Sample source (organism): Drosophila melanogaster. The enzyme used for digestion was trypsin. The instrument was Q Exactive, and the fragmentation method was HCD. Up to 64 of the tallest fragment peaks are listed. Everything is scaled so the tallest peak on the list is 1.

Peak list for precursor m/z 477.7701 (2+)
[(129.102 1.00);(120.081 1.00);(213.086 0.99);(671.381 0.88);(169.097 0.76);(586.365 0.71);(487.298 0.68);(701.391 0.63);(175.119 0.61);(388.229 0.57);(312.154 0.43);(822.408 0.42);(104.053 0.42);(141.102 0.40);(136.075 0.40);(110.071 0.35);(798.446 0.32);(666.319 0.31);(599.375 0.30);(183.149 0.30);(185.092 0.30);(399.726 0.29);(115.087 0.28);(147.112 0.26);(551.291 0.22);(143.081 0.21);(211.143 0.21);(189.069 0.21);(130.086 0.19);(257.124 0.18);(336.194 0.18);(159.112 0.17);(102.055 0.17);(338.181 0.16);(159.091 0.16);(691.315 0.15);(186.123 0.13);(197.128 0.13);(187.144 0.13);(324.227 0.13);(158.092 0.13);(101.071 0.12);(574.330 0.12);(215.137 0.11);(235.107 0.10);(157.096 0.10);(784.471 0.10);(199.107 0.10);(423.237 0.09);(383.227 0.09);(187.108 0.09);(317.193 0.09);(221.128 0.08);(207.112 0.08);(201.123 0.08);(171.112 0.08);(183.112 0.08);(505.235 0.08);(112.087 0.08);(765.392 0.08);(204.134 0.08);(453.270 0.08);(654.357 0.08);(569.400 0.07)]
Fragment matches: 175.12 = y1; 317.19 = y3; 388.23 = y4; 487.30 = y5; 586.37 = y6; 701.39 = y7; 798.45 = y8; 399.73 = y8^2; 157.10 = b2; 158.09 = y1-NH3; 129.10 = a2; 312.15 = internal VPD; 112.09 = immonium R-NH3
Match: GVPDVVAAAR (confidence 99%)
Formula: C41H71N13O13; Explained intensity: 32%; Backbone bonds with an ion: 7 of 9; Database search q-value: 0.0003; Organism: Drosophila melanogaster